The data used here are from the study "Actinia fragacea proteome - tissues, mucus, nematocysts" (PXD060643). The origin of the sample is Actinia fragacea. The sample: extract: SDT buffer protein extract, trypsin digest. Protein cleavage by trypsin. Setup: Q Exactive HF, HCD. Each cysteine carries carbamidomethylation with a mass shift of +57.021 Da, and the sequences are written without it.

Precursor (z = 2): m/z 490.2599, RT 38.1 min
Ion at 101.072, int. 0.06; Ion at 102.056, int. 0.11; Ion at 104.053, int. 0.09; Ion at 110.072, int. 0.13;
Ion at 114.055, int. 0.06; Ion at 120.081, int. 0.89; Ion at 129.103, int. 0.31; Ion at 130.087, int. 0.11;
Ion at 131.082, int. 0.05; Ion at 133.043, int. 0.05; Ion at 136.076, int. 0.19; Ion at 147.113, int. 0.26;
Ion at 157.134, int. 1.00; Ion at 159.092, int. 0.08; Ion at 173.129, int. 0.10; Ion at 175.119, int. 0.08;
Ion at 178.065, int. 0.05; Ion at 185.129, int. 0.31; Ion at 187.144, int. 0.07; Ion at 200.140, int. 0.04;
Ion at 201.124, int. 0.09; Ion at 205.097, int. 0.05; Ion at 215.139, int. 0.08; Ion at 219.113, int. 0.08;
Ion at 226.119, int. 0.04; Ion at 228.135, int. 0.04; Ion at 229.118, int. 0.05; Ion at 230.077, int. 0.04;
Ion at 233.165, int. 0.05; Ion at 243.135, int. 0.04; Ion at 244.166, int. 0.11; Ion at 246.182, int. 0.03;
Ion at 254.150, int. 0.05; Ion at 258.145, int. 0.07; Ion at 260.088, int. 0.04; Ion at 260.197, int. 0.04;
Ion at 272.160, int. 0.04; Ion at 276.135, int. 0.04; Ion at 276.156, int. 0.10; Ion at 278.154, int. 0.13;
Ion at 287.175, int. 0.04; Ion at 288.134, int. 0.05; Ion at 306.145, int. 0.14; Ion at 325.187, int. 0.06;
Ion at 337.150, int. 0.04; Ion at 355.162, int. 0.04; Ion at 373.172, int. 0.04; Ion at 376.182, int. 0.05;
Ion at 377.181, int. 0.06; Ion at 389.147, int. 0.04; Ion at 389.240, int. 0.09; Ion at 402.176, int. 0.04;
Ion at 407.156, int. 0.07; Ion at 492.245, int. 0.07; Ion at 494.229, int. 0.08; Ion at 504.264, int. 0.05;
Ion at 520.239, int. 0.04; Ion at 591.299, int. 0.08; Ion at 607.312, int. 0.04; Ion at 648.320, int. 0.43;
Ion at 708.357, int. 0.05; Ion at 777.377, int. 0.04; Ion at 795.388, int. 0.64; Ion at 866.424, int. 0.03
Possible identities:
1. ALFGSDLEK: 65%
2. ALFGSDIEK: 30%
Mass alone cannot separate the I and L versions.
Assignments, taking the likeliest candidate: 102.056: E immonium | 120.081: F immonium | 129.103: y1-H2O+ | 130.087: y1-NH3+ | 147.113: y1+ | 157.134: a2+ | 185.129: b2+ | 201.124: int. DL-CO | 205.097: int. FG | 215.139: int. LE-CO | 229.118: int. DL | 243.135: int. LE | 258.145: y2-H2O+ | 260.088: int. GSD | 276.156: y2+ | 373.172: int. GSDL | 389.240: y3+ | 407.156: int. FGSD | 504.264: y4+ | 591.299: y5+ | 648.320: y6+ | 777.377: y7-H2O+ | 795.388: y7+